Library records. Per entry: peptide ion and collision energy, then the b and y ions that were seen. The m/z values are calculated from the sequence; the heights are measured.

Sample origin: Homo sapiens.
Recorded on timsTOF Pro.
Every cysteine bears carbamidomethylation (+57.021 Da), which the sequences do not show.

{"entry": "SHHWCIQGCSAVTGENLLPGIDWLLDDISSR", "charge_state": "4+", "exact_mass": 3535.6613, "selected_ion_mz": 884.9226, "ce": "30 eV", "MZ": [262.151, 349.183, 459.748, 462.267, 552.788, 577.294, 583.735, 692.321, 708.267, 712.303, 743.880, 805.405, 855.859, 856.965, 918.489, 969.423, 1007.018, 1025.965, 1103.002, 1104.568, 1159.544, 1486.754], "h": [479, 350, 841, 508, 730, 625, 724, 573, 427, 532, 999, 596, 549, 444, 683, 368, 199, 573, 695, 304, 736, 251], "assignment": ["y2", "y3", "y8 2+", "y4", "y9 2+", "y5", "b9 2+", "y6", "b5", "b12 2+", "y13 2+", "y7", "b15 2+", "y15 2+", "y8", "b17 2+", "y18 2+", "b18 2+", "b20 2+", "y9", "b21 2+", "y13"]}

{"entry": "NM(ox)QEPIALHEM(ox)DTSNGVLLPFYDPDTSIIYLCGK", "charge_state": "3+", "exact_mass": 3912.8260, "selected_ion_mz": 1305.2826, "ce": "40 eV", "MZ": [477.249, 640.312, 894.929, 900.880, 951.471, 1006.956, 1063.498, 1185.559, 1266.640], "h": [584, 999, 423, 957, 500, 677, 762, 457, 626], "assignment": ["y4", "y5", "y15 2+", "b16 2+", "y16 2+", "b18 2+", "b19 2+", "b21 2+", "y11"]}

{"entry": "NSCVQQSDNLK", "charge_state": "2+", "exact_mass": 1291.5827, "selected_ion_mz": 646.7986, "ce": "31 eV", "MZ": [362.113, 489.267, 576.299, 704.357, 832.416, 931.484], "h": [770, 688, 532, 999, 295, 450], "assignment": ["b3", "y4", "y5", "y6", "y7", "y8"]}

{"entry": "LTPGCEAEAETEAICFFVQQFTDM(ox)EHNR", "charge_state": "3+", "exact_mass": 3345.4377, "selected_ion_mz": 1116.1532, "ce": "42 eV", "MZ": [529.244, 661.283, 702.299, 817.326, 858.366, 918.373, 1058.446, 1145.007, 1193.500, 1321.559], "h": [398, 635, 406, 643, 914, 999, 381, 982, 449, 288], "assignment": ["b5", "y10 2+", "y5", "y6", "b8", "y7", "b10", "y18 2+", "y9", "y10"]}

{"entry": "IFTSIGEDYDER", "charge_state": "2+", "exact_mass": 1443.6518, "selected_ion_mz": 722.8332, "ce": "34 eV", "MZ": [261.160, 304.162, 362.207, 419.188, 449.239, 562.324, 582.252, 619.345, 697.279, 748.388, 826.321, 863.415, 883.343, 996.427, 1026.478, 1083.459, 1184.507, 1270.547, 1331.575], "h": [532, 53, 95, 106, 208, 156, 358, 68, 221, 84, 129, 46, 999, 260, 10, 399, 469, 37, 69], "assignment": ["b2", "y2", "b3", "y3", "b4", "b5", "y4", "b6", "y5", "b7", "y6", "b8", "y7", "y8", "b9", "y9", "y10", "b11", "y11"]}

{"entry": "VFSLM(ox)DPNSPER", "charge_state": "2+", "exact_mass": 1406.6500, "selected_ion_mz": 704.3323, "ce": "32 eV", "MZ": [247.144, 334.176, 401.214, 594.296, 699.342, 709.323, 814.369, 920.418, 961.404, 1007.450, 1074.488, 1161.521], "h": [507, 563, 488, 123, 331, 256, 999, 194, 365, 421, 90, 469], "assignment": ["b2", "b3", "y3", "b5", "y6", "b6", "y7", "b8", "y8", "b9", "y9", "y10"]}

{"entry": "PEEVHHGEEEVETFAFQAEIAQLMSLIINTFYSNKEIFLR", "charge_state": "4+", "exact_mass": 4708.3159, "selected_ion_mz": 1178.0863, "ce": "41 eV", "MZ": [356.145, 435.271, 503.788, 587.244, 592.273, 636.778, 701.299, 729.331, 751.823, 805.493, 822.941, 825.358, 860.876, 879.483, 915.396, 934.410, 936.025, 979.541, 998.440, 1033.958, 1045.061, 1098.479, 1101.603, 1155.021, 1165.632, 1169.631, 1173.481, 1190.540, 1201.151, 1254.569, 1376.632, 1401.592, 1417.747, 1421.762], "h": [621, 566, 323, 402, 524, 627, 755, 487, 512, 530, 542, 585, 548, 524, 469, 518, 420, 566, 615, 999, 731, 457, 402, 451, 55, 329, 505, 798, 512, 55, 426, 299, 292, 445], "assignment": ["b3", "y3", "y8 2+", "b10 2+", "b5", "b11 2+", "b12 2+", "b6", "b13 2+", "y6", "y13 2+", "b14 2+", "b15 2+", "y14 2+", "b8", "b16 2+", "y15 2+", "y16 2+", "b17 2+", "b18 2+", "y17 2+", "b19 2+", "y18 2+", "b20 2+", "y19 2+", "y9", "b10", "b21 2+", "y20 2+", "b22 2+", "b24 2+", "b12", "y11", "y24 2+"]}

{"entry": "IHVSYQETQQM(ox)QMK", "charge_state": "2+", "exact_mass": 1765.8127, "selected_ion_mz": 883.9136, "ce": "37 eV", "MZ": [251.150, 437.251, 553.247, 728.373, 857.415, 910.412], "h": [977, 999, 528, 719, 640, 460], "assignment": ["b2", "b4", "y4", "b6", "b7", "y7"]}

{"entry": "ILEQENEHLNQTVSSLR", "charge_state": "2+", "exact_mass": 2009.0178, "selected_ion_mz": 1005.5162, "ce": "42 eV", "MZ": [462.267, 561.336, 790.442, 1106.548, 1154.628], "h": [749, 776, 999, 618, 618], "assignment": ["y4", "y5", "y7", "b9", "y10"]}

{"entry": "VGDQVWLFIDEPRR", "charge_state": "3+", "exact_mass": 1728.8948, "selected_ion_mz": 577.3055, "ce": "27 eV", "MZ": [272.124, 400.183, 428.273, 466.751, 523.293, 557.315, 616.333, 665.867, 672.342, 729.896, 778.399, 785.426, 787.410, 815.920], "h": [258, 586, 258, 431, 649, 678, 649, 999, 804, 522, 425, 408, 562, 436], "assignment": ["b3", "b4", "y3", "y7 2+", "y8 2+", "y4", "y9 2+", "y10 2+", "y5", "y11 2+", "b13 2+", "y6", "y12 2+", "y13 2+"]}

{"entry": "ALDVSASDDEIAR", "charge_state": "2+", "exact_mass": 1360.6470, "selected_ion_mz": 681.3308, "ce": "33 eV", "MZ": [300.155, 359.240, 399.224, 486.256, 488.283, 557.293, 603.310, 644.325, 718.337, 759.352, 805.369, 876.406, 963.438, 1062.506, 1177.533], "h": [731, 224, 107, 184, 86, 224, 210, 224, 249, 170, 999, 193, 450, 240, 133], "assignment": ["b3", "y3", "b4", "b5", "y4", "b6", "y5", "b7", "y6", "b8", "y7", "y8", "y9", "y10", "y11"]}